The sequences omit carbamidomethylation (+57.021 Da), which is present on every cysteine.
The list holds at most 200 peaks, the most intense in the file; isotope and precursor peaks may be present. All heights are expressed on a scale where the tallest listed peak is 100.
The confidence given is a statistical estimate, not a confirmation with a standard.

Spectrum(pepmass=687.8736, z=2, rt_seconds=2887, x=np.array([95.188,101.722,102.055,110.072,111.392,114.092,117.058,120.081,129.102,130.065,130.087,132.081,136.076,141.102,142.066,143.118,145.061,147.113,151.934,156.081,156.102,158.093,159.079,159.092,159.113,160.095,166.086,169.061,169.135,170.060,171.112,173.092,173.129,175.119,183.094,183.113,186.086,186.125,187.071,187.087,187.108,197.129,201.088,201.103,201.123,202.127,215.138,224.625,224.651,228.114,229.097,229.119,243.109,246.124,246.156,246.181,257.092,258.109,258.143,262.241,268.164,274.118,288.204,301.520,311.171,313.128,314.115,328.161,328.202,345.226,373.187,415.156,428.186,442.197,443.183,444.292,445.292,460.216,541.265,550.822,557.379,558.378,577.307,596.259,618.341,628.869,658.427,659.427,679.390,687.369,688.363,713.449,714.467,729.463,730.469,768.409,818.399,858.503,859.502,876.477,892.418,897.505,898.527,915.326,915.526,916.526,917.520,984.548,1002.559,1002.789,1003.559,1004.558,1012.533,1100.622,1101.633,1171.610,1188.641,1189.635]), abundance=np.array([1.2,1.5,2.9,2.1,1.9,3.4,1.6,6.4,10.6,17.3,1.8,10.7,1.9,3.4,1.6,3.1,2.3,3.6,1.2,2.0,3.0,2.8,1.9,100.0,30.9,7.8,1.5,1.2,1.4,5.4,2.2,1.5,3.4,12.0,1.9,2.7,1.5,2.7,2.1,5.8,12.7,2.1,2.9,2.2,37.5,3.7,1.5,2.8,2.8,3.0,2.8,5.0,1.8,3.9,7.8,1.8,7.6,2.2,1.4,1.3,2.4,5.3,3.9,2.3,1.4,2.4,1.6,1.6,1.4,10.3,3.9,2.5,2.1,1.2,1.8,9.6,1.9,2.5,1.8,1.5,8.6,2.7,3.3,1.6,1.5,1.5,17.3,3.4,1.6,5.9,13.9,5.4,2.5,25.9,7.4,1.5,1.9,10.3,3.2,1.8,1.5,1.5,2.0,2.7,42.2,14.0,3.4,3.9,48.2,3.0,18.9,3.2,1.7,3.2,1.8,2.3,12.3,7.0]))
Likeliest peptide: SVWSGEATLVVAR (99%)
Mods: none
Chemical formula: C61H99N17O19
Error: +1.7 ppm
Share of listed intensity explained: 64%
Bonds covered: 11 of 12
Species: Streptomyces peucetius
Neutral mass: 1373.733 Da
Annotated peaks:
- 102.055: immonium E
- 143.118: internal VA-CO
- 145.061: internal SG
- 158.093: y(1)-NH3
- 159.092: immonium W
- 159.113: a(2)
- 160.095: immonium W+i
- 169.061: internal GE-H2O
- 171.112: internal VA
- 173.092: internal AT
- 175.119: y(1)
- 187.071: internal GE
- 187.108: b(2)
- 197.129: internal TL-H2O
- 201.088: internal EA
- 215.138: internal TL
- 246.124: internal WS-CO
- 246.156: y(2)
- 258.109: internal GEA
- 274.118: internal WS
- 328.202: y(3)-NH3
- 345.226: y(3)
- 373.187: b(3)
- 444.292: y(4)
- 445.292: y(4)+i
- 460.216: b(4)
- 557.379: y(5)
- 558.378: y(5)+i
- 658.427: y(6)
- 659.427: y(6)+i
- 729.463: y(7)
- 730.469: y(7)+i
- 858.503: y(8)
- 859.502: y(8)+i
- 897.505: y(9)-H2O
- 915.526: y(9)
- 916.526: y(9)+i
- 984.548: y(10)-H2O
- 1002.559: y(10)
- 1003.559: y(10)+i
- 1004.558: y(10)+2i
- 1171.610: y(11)-NH3
- 1188.641: y(11)
- 1189.635: y(11)+i

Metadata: Sample from Streptomyces peucetius subsp. caesius. Biomass lysed in SDS buffer, chloroform-methanol precipitation, RapiGest, DTT/iodoacetamide, trypsin digestion, StageTip C18 desalting; nanoLC (HSS T3 C18) on Q Exactive HF, positive DDA, MaxQuant LFQ. The digestion used trypsin. Setup: Q Exactive HF, HCD.